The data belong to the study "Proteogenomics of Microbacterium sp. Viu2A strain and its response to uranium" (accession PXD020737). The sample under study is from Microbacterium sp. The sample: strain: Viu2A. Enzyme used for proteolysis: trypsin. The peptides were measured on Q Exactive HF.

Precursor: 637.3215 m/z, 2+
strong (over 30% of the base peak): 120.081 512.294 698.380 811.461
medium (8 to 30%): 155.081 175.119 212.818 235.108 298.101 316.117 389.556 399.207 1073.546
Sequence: EADFLWISHR
Conf.: 99%
Elemental formula: C59H84N16O16
Calculated mass: 1272.6251 Da
Cleavages seen: 7 of 9
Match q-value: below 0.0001
Neutral mass: 1272.628 Da
Order taken from the database: E1-A2, S8-H9
Interpreted peaks: 698.380 = y5, 120.081 = immonium F, 512.294 = y4, 811.461 = y6, 175.119 = y1, 1073.546 = y8, 399.207 = y3, 298.101 = b3-H2O, 316.117 = b3